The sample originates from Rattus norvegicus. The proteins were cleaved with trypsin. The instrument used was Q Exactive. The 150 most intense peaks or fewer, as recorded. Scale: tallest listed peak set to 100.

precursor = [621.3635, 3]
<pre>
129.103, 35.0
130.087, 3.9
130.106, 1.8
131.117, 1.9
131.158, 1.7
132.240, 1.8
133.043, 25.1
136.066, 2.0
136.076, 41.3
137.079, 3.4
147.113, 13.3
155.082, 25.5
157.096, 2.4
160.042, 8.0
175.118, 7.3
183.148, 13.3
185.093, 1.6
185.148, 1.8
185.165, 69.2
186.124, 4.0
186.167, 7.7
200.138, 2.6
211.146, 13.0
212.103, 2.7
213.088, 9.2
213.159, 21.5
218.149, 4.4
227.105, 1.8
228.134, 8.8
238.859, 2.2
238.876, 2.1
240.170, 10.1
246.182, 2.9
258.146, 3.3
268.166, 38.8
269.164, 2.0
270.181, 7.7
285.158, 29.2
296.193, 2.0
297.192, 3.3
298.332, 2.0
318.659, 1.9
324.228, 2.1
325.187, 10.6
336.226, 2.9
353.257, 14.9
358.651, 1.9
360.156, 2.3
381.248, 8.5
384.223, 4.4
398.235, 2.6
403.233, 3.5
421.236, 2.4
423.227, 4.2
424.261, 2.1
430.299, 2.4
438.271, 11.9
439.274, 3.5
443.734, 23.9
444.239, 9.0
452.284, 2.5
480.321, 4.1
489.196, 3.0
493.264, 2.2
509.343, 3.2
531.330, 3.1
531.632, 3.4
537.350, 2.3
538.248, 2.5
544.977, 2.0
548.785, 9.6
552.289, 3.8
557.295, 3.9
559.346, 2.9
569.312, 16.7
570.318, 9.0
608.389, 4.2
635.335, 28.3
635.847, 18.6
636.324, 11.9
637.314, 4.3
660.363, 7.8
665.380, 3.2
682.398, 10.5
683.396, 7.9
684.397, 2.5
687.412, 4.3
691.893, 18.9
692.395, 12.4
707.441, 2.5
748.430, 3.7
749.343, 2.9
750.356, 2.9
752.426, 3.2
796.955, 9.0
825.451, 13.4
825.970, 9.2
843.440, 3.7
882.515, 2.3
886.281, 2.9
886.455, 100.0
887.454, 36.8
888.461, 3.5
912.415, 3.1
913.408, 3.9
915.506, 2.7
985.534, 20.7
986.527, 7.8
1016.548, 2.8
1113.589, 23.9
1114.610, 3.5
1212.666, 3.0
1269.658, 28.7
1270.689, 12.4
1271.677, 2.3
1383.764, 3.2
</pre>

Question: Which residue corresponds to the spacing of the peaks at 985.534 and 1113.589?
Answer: The residue mass of glutamine (Q) is 128.059, which matches the gap of 128.055.

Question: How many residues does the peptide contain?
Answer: Length: 17 residues.

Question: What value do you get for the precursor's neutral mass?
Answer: The m/z less the proton mass (1.00728), all multiplied by 3, is 1861.069 Da.

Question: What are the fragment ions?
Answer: 175.12 -> y1, 403.23 -> y3, 531.33 -> y4, 660.36 -> y5, 886.46 -> y7, 443.73 -> y7^2, 985.53 -> y8, 493.26 -> y8^2, 1113.59 -> y9, 557.30 -> y9^2, 1212.67 -> y10, 1269.66 -> y11, 635.34 -> y11^2, 691.89 -> y12^2, 748.43 -> y13^2, 796.96 -> y14^2, 825.45 -> y15^2, 213.16 -> b2, 270.18 -> b3, 480.32 -> b5, 548.79 -> y9-NH3^2, 185.17 -> a2, 129.10 -> int. GV-CO, 155.08 -> int. GP, 157.10 -> int. GV, 183.15 -> int. PL-CO, 200.14 -> int. VQ-CO, 211.15 -> int. PL, 228.13 -> int. VQ, 258.15 -> int. EK, 268.17 -> int. LGP, 324.23 -> int. PLI, 325.19 -> int. QVP, 381.25 -> int. LGPL, 384.22 -> int. GVQV, 130.11 -> int. GV-CO M+1, 186.17 -> a2 M+1, 444.24 -> y7^2 M+1, 692.40 -> y12^2 M+1, 887.45 -> y7 M+1, 888.46 -> y7 M+2

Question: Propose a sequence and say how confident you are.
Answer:
1. VLGPLIGVQVPEEKVER (prob. 99%)

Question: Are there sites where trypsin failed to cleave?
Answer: Total missed: 1 (after K14).